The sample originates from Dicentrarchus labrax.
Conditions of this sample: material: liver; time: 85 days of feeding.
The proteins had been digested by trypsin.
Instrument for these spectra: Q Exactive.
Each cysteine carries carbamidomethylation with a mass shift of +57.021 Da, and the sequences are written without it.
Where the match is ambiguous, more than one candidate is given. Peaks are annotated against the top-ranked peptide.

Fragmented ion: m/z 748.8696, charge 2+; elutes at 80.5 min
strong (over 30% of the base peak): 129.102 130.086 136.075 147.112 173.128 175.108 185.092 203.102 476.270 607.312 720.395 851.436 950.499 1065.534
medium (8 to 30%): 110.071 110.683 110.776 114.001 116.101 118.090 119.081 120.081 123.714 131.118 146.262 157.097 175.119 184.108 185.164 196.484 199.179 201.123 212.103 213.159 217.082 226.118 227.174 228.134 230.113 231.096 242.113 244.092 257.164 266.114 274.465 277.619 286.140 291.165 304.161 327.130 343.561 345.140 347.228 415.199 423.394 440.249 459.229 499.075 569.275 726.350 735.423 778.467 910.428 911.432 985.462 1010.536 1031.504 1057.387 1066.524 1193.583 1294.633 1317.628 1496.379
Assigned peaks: 147.112 [y(1) +K], 347.228 [y(3) +TV], 476.270 [y(4) +E], 607.312 [y(5) +M], 720.395 [y(6) +L], 851.436 [y(7) +M], 950.499 [y(8) +V], 1065.534 [y(9) +D], 1193.583 [y(10) +Q], 1294.633 [y(11) +T], 203.102 [b(2) +TT], 129.102 [y(1)-H2O], 130.086 [y(1)-NH3], 185.092 [b(2)-H2O], 286.140 [b(3)-H2O], 175.108 [a(2)], 173.128 [internal TV-CO], 201.123 [internal TV], 212.103 [internal TQ-H2O], 230.113 [internal TQ], 231.096 [internal ET], 244.092 [internal QD], 327.130 [internal TQD-H2O], 345.140 [internal TQD], 459.229 [internal DVML]
Rank 1: TTTQDVMLMETVK (0.99)
Modified residues: none | Chemical formula: C62H109N15O23S2 | Monoisotopic mass: 1495.7262 Da | Mass error: -1.0 ppm | Share of listed intensity explained: 57% | Precursor neutral mass: 1495.725 Da